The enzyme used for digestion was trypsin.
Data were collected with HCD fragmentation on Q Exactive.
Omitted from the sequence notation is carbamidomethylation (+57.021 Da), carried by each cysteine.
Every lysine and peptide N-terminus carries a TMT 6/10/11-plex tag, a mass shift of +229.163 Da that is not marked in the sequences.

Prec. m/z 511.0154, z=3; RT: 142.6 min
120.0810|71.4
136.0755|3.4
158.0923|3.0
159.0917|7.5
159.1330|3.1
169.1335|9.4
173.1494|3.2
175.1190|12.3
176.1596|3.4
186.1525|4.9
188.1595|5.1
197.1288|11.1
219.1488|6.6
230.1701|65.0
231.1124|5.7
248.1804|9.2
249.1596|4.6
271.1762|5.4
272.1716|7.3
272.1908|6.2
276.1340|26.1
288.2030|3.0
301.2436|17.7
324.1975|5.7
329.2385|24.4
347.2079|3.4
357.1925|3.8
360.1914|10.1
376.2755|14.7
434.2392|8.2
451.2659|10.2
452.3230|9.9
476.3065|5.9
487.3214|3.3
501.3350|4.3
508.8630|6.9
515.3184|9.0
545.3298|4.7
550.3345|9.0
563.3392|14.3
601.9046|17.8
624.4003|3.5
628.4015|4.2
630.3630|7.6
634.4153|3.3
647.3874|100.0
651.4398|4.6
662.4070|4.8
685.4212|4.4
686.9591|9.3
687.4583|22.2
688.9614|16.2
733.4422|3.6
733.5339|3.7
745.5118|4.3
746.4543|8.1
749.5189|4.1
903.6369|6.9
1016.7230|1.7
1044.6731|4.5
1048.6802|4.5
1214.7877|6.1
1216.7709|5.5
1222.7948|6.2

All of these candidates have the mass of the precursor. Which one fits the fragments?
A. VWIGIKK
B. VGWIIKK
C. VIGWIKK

VWIGIKK, candidate A.

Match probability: 0.99
Matched peaks: 230.1701 is intact tag | 329.2385 is b1+ | 601.9046 is y6++ | 301.2436 is a1+ | 376.2755 is y1+ | 452.3230 is y4++ | 515.3184 is b2+ | 159.0917 is imm(W) | 903.6369 is y4+ | 508.8630 is y5++ | 685.4212 is b4+ | 628.4015 is b3+ | 733.5339 is y2+ | 487.3214 is a2+ | 1016.7230 is y5+